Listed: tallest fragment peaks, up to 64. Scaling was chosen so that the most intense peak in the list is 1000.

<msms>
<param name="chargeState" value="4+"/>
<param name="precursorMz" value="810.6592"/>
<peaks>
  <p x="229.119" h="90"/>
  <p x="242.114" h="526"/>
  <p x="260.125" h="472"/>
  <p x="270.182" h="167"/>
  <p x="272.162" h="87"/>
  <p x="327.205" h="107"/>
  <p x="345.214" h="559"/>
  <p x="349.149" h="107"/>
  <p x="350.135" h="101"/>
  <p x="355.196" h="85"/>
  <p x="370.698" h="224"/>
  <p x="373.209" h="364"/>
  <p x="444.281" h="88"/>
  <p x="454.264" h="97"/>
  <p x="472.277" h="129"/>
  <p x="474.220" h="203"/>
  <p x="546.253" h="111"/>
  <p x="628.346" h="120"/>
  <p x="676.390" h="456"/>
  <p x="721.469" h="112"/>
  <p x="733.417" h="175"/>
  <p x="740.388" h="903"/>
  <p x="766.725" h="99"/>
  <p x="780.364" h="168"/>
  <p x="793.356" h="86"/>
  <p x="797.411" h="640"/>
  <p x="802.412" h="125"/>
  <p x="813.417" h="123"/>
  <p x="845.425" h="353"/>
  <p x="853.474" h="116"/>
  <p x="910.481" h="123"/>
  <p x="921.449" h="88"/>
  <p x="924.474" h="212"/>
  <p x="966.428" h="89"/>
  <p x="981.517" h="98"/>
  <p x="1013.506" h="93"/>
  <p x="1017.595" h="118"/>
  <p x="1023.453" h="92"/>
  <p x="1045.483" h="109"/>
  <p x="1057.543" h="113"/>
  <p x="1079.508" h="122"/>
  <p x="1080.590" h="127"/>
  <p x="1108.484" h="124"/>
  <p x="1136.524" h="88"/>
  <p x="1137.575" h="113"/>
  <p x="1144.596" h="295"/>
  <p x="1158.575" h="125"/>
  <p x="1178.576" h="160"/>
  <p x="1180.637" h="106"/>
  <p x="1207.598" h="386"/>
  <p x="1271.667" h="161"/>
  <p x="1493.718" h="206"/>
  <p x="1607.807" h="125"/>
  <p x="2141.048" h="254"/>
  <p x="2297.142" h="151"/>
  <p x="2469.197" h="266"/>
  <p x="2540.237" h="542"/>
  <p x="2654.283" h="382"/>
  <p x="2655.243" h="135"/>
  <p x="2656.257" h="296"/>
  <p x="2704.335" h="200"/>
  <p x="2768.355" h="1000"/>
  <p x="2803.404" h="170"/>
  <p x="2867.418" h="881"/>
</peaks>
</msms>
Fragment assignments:
| m/z | ion |
|---|---|
| 740.388 | y6 |
| 370.698 | y6^2 |
| 853.474 | y7 |
| 1144.596 | y10 |
| 1493.718 | y12 |
| 845.425 | y14^2 |
| 2141.048 | y18 |
| 2297.142 | y20 |
| 2469.197 | y22 |
| 2540.237 | y23 |
| 2655.243 | y24 |
| 2768.355 | y25 |
| 2867.418 | y26 |
| 260.125 | b3 |
| 373.209 | b4 |
| 472.277 | b5 |
| 676.390 | y6-CH4SO |
| 1080.590 | y10-CH4SO |
| 2704.335 | y25-CH4SO |
| 2803.404 | y26-CH4SO |
| 242.114 | b3-H2O |
| 355.196 | b4-H2O |
| 454.264 | b5-H2O |
| 345.214 | a4 |
| 444.281 | a5 |
| 229.119 | internal-LD |
| 270.182 | internal-GIV |
| 272.162 | internal-TGI |
| 350.135 | internal-YE[Carbamidomethyl] |
| 546.253 | internal-PVYE[Carbamidomethyl] |
| 2656.257 | y24 13C |
Possible sequences:
#1 TTGIVLDAGDGVTHNVPVYE[Carbamidomethyl]GYALPHAIM[Oxidation]R [doubtful]
#2 TTGIVLDAGDGVTHNVPVYEGYALPH[Carbamidomethyl]AIM[Oxidation]R [doubtful]

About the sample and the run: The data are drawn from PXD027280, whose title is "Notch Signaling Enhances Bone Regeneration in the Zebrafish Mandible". Biological source: Danio rerio. Experimental condition: material: regenerating mandible tissue. Proteolytic enzyme: trypsin. Acquired on Q Exactive HF. Multiply charged fragments may be listed at their singly charged m/z, since the data were charge-deconvoluted.